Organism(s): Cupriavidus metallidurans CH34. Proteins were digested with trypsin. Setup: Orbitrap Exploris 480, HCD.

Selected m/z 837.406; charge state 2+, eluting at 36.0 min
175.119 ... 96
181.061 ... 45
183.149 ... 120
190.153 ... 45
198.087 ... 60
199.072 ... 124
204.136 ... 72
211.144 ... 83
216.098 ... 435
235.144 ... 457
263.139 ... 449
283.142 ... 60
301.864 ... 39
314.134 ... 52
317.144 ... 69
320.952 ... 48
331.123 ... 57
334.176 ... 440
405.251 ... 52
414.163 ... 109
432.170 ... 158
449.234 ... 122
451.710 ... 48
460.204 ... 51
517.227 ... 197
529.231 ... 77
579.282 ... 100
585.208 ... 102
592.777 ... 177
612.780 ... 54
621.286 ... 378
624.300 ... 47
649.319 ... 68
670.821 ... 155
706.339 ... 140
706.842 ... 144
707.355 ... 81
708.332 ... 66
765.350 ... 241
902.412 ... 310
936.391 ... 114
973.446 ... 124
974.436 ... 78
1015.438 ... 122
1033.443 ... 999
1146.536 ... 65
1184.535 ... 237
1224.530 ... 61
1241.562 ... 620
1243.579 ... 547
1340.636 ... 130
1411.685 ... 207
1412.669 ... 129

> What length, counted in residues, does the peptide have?
Peptide length = 16 residues.

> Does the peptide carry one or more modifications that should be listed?
No modifications to list.

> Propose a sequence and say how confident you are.
YVAVGPNAHGESGPYR
ID confidence: 0.99
Alternative assignments: n/a

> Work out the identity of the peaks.
175.119 y1
235.144 a2
263.139 b2
283.142 internal-PNA
331.123 internal-GESG
334.176 b3
451.710 y8++
579.282 y5
592.777 y11++
612.780 y12-NH3++
621.286 y12++
670.821 y13++
706.339 y14++
706.842 y14++ 13C
708.332 y6
765.350 y7
902.412 y8
973.446 y9
1184.535 y11
1224.530 y12-NH3
1241.562 y12
1340.636 y13
1411.685 y14

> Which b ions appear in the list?
b2 and b3.

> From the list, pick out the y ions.
y1, y5, y6, y7, y8, y9, y11, y12, y13 and y14.

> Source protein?
PGDYG protein (Rmet_0168, Q1LS22), residues 70 to 85.

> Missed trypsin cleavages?
There are none.